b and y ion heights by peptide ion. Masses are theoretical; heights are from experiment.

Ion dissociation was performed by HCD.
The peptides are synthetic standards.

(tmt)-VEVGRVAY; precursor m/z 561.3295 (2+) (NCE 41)
1. 385.740  999 "b5^2"
2. 458.281  849 "b2"
3. 182.081  769 "y1"
4. 557.350  470 "b3"
5. 329.239  450 "b1"
6. 664.378  380 "y6"
7. 253.118  310 "y2"
8. 614.371  310 "b4"
9. 793.420  250 "y7"
10. 470.793  140 "b7^2"
11. 565.309  140 "y5"
12. 435.274  130 "b6^2"
13. 508.288  70 "y4"
14. 352.187  20 "y3"

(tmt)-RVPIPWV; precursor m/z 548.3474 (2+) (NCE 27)
1. 489.808  999 "b6^2"
2. 401.218  989 "y3"
3. 695.477  739 "b4"
4. 396.768  709 "b5^2"
5. 348.242  320 "b4^2"
6. 304.166  120 "y2"
7. 386.271  80 "b1"
8. 485.340  80 "b2"
9. 611.355  50 "y5"
10. 582.393  40 "b3"
11. 978.609  40 "b6"

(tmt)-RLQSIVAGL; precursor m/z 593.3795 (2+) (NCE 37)
1. 463.803  999 "b6^2"
2. 414.269  739 "b5^2"
3. 499.321  609 "b7^2"
4. 189.123  400 "y2"
5. 357.727  380 "b4^2"
6. 527.832  360 "b8^2"
7. 827.530  340 "b5"
8. 132.102  220 "y1"
9. 926.598  220 "b6"
10. 260.160  130 "y3"
11. 714.446  120 "b4"
12. 997.636  120 "b7"
13. 1054.657  90 "b8"
14. 386.271  60 "b1"
15. 627.414  40 "b3"

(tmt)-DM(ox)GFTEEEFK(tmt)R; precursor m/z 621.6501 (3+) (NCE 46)
1. 175.119  999 "y1"
2. 345.197  779 "b1"
3. 533.790  350 "y6^2"
4. 340.226  260 "y3^2"
5. 404.748  260 "y4^2"
6. 469.269  230 "y5^2"
7. 686.359  150 "y9^2"
8. 549.254  140 "b3"
9. 584.314  60 "y7^2"
10. 657.848  60 "y8^2"
11. 679.445  60 "y3"
12. 1167.621  60 "y7"
13. 266.692  50 "y2^2"
14. 492.233  50 "b2"
15. 808.488  50 "y4"
16. 937.530  50 "y5"
17. 1066.573  50 "y6"
18. 532.377  40 "y2"
19. 696.322  30 "b4"
20. 1371.711  20 "y9"
21. 797.370  10 "b5"
22. 926.413  10 "b6"
23. 1314.689  10 "y8"

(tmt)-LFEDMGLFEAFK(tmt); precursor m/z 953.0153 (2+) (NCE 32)
1. 734.392  999 "b4"
2. 1171.638  619 "y8"
3. 343.254  539 "b1"
4. 594.381  519 "y3"
5. 376.276  500 "y1"
6. 1035.538  420 "b7"
7. 870.492  390 "y5"
8. 523.344  380 "y2"
9. 1562.776  380 "y11"
10. 1311.649  350 "b9"
11. 1040.598  340 "y7"
12. 619.365  300 "b3"
13. 922.454  270 "b6"
14. 1286.665  270 "y9"
15. 723.424  260 "y4"
16. 1382.686  260 "b10"
17. 865.433  250 "b5"
18. 490.323  240 "b2"
19. 1182.607  210 "b8"
20. 1415.708  190 "y10"
21. 983.576  160 "y6"
22. 1529.755  150 "b11"

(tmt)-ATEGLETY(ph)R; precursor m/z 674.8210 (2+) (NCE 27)
1. 531.298  999 "b3"
2. 175.119  829 "y1"
3. 519.196  769 "y3"
4. 830.446  739 "b6"
5. 301.207  689 "b1"
6. 818.344  619 "y6"
7. 701.403  470 "b5"
8. 402.255  330 "b2"
9. 588.319  270 "b4"
10. 1048.435  270 "y8"
11. 1174.523  220 "b8"
12. 418.149  160 "y2"
13. 931.493  160 "b7"
14. 648.239  130 "y4"
15. 947.387  100 "y7"
16. 761.323  80 "y5"

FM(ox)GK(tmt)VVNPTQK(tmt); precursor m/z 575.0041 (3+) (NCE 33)
1. 702.435  999 "y4"
2. 816.478  500 "y5"
3. 351.721  490 "y4^2"
4. 504.334  490 "y2"
5. 355.199  350 "b4^2"
6. 376.276  340 "y1"
7. 404.733  330 "b5^2"
8. 605.382  270 "y3"
9. 714.951  240 "y9^2"
10. 511.289  200 "b7^2"
11. 454.267  160 "b6^2"
12. 1021.570  130 "b7"
13. 408.742  110 "y5^2"
14. 907.527  100 "b6"
15. 915.546  100 "y6"
16. 295.111  80 "b2"
17. 808.459  70 "b5"
18. 709.390  60 "b4"
19. 303.195  30 "y3^2"
20. 559.815  30 "b8^2"
21. 610.339  30 "b9^2"
22. 352.133  20 "b3"

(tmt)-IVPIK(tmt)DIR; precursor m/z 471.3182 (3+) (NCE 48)
1. 288.203  999 "y2"
2. 175.119  619 "y1"
3. 343.254  500 "b1"
4. 442.323  350 "b2"
5. 562.876  30 "b6^2"
6. 970.625  30 "y6"
7. 403.230  20 "y3"
8. 485.816  20 "y6^2"
9. 505.362  10 "b5^2"
10. 539.375  10 "b3"
11. 652.460  10 "b4"

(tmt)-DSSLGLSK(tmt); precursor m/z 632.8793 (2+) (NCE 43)
1. 345.197  999 "b1"
2. 689.367  549 "b5"
3. 633.413  509 "y4"
4. 376.276  480 "y1"
5. 463.308  450 "y2"
6. 632.345  440 "b4"
7. 519.261  430 "b3"
8. 432.229  220 "b2"
9. 802.451  200 "b6"
10. 920.561  140 "y7"
11. 576.392  110 "y3"
12. 833.529  90 "y6"
13. 746.497  80 "y5"
14. 889.483  80 "b7"